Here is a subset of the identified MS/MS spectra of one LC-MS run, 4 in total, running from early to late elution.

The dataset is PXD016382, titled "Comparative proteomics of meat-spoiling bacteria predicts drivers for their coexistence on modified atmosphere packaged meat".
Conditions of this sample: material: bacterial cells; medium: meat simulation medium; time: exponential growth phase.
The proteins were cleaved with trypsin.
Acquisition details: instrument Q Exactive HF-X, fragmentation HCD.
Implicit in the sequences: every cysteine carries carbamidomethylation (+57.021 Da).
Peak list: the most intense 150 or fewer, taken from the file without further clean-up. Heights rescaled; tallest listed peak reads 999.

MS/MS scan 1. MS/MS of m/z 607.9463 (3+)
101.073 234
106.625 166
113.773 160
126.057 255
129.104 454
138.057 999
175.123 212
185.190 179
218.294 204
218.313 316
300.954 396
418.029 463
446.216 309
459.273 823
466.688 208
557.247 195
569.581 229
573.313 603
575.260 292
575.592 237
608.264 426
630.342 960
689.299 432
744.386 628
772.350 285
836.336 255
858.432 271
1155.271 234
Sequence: KGEMQDM(ox)QNNGNGQVR
Probability: 0.90
Calculated monoisotopic mass: 1820.7894 Da
Precursor neutral mass: 1820.817 Da
Peaks accounted for:
y6: 630.342
y4: 459.273
y7: 744.386
y5: 573.313
b6: 689.299
b4: 446.216
y8: 858.432
b7: 836.336
imm. Q: 101.073
y1: 175.123
b5-NH3: 557.247

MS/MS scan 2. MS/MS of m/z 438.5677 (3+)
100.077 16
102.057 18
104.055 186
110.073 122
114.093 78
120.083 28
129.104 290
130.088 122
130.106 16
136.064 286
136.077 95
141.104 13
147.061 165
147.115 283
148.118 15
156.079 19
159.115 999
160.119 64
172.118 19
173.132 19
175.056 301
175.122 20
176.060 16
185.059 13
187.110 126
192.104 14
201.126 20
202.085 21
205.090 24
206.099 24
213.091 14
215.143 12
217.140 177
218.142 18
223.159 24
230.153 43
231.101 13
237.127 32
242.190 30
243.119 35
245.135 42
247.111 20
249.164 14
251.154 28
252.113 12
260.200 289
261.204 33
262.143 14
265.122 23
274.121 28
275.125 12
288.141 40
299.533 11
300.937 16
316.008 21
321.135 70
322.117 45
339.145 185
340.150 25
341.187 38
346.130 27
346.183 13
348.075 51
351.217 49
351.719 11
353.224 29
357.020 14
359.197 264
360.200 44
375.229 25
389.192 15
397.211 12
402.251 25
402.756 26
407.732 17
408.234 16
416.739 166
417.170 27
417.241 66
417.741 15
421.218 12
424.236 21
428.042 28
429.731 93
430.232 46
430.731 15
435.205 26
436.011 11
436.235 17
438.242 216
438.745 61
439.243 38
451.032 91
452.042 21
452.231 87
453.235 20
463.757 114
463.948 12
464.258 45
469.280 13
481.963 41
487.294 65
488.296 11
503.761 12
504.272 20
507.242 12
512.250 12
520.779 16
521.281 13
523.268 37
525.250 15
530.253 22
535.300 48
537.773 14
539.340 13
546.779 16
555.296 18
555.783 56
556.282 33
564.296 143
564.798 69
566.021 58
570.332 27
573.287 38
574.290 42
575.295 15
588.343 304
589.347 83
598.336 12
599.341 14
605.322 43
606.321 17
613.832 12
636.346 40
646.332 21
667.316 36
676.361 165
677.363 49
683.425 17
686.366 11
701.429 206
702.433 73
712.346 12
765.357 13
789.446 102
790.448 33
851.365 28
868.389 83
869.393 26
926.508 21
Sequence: SVSNHIATEDIK
Probability: 0.99
Calculated monoisotopic mass: 1312.6623 Da
Precursor neutral mass: 1312.681 Da
Peaks accounted for:
a2: 159.115
y1-H2O: 129.104
y2: 260.200
y1: 147.115
internal SNH: 339.145
y6: 676.361
y10++: 564.296
b2: 187.110
y1-NH3: 130.088
imm. H: 110.073
y8++: 463.757
y7: 789.446
internal SNHI: 452.231
internal SNH-H2O: 321.135
y10++ isotope: 564.798
a2 isotope: 160.119
y10-NH3++: 555.783
y6 isotope: 677.363
y8++ isotope: 464.258
y5: 605.322
y2 isotope: 261.204
y10-NH3++ isotope: 556.282
y7 isotope: 790.448
y2-H2O: 242.190
internal TED: 346.130
internal ATED: 417.170
y3: 375.229
internal SNH isotope: 340.150
y8: 926.508
internal SNHI isotope: 453.235
y4: 504.272
imm. E: 102.057
y10-H2O++: 555.296
y5 isotope: 606.321
internal NHIA: 436.235
y9++: 520.779
y1-H2O isotope: 130.106
y1 isotope: 148.118
b5: 525.250
y9++ isotope: 521.281
b7-H2O++: 346.183
b5-H2O: 507.242
y11++: 613.832

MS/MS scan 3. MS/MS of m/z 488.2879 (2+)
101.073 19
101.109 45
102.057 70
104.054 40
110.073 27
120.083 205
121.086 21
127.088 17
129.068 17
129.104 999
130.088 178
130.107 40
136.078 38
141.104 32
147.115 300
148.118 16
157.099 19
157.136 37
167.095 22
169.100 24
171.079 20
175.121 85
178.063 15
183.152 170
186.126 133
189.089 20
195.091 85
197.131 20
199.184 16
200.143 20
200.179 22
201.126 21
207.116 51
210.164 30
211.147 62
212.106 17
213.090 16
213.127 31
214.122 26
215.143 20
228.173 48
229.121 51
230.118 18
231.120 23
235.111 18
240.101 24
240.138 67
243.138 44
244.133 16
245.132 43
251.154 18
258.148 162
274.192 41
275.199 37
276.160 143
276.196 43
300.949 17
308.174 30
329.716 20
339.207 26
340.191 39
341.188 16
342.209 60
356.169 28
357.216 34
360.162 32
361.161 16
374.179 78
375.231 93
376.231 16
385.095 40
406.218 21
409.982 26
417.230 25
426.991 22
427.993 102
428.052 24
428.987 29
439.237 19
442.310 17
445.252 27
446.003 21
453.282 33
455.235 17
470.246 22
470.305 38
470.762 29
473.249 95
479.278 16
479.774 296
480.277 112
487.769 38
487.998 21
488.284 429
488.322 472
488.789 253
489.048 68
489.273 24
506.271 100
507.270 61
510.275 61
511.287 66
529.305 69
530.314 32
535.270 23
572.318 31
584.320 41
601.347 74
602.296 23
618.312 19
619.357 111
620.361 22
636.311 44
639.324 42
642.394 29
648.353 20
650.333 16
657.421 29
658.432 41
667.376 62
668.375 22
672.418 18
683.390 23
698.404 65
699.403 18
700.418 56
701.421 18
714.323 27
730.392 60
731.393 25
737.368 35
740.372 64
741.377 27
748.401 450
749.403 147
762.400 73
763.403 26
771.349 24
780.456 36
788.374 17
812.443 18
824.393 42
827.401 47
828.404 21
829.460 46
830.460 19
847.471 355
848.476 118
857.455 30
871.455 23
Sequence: KVEIMVEK
Probability: 0.99
Calculated monoisotopic mass: 974.5471 Da
Precursor neutral mass: 974.561 Da
Peaks accounted for:
y1-H2O: 129.104
y6: 748.401
p++: 488.284
y7: 847.471
y1: 147.115
p-NH3++: 479.774
p++ isotope: 488.789
y1-NH3: 130.088
y2-H2O: 258.148
y6 isotope: 749.403
y2: 276.160
y7 isotope: 848.476
p-NH3++ isotope: 480.277
y5: 619.357
y4: 506.271
internal VEIM: 473.249
y3: 375.231
internal EIM: 374.179
b5: 601.347
imm. E: 102.057
b2-NH3: 211.147
y6-H2O: 730.392
internal VEI: 342.209
b6: 700.418
b2: 228.173
b7: 829.460
a1: 101.109
b5-NH3: 584.320
imm. M: 104.054
y1-H2O isotope: 130.107
b3-NH3: 340.191
b4: 470.305
b3: 357.216
b4-NH3: 453.282
internal MVE: 360.162
b2-H2O: 210.164
internal EIM-H2O: 356.169
b3-H2O: 339.207
y6-H2O isotope: 731.393
b6-NH3: 683.390
y5 isotope: 620.361
a2: 200.179
b7 isotope: 830.460
b6 isotope: 701.421
a6: 672.418
a4: 442.310
p-H2O++: 479.278
y3 isotope: 376.231
y1 isotope: 148.118
internal MVE isotope: 361.161
Another precursor seems to contribute: KLEGTISTETMQK/3 at m/z 489.26, with y3 406.218, y4 507.270, b5 529.305, y5 636.311, b6 642.394, y7 824.393

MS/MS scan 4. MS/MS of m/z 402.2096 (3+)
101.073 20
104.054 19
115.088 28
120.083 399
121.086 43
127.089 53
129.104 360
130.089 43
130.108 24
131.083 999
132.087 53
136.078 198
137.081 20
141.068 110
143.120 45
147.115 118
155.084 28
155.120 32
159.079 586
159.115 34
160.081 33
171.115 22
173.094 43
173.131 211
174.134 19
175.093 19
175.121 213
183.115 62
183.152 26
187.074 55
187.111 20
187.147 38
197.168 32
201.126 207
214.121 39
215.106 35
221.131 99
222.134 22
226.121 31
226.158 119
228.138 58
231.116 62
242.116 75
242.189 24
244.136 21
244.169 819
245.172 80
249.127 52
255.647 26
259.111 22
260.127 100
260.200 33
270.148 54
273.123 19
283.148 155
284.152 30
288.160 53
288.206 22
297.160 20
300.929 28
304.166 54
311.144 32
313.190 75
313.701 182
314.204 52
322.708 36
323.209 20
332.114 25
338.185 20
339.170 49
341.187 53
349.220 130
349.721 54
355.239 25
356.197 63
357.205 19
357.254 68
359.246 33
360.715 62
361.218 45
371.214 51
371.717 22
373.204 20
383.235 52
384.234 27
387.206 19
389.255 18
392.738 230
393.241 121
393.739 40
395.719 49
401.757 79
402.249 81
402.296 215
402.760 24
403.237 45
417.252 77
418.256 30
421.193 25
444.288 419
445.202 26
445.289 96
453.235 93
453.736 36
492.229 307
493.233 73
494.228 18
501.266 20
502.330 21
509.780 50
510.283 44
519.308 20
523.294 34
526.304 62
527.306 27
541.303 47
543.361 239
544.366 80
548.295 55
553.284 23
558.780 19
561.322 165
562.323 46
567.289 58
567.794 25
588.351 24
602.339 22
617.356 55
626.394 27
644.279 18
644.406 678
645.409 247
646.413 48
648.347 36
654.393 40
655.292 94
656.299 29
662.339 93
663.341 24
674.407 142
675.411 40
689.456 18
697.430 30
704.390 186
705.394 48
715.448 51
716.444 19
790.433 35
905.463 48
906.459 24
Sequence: ADIDKNMLER
Probability: 0.90
Calculated monoisotopic mass: 1203.5918 Da
Precursor neutral mass: 1203.607 Da
Peaks accounted for:
a2: 159.079
y1: 175.121
y7++: 453.235
y5: 662.339
y3: 417.252
y9++: 567.289
b2: 187.074
y4: 548.295
y2: 304.166
y8++: 509.780
y6++: 395.719
y7: 905.463
y8++ isotope: 510.283
y7++ isotope: 453.736
y6: 790.433
a2 isotope: 160.081
y3 isotope: 418.256
y9++ isotope: 567.794
y5 isotope: 663.341
y7 isotope: 906.459
y8-NH3++: 501.266
y9-NH3++: 558.780
y6-NH3++: 387.206
imm. M: 104.054
Another precursor seems to contribute: SATVSLPK/2 at m/z 401.74, with y1 147.115, y2 244.169, b3 260.127, y3 357.254, y4 444.288, y5 543.361, y6 644.406, y7 715.448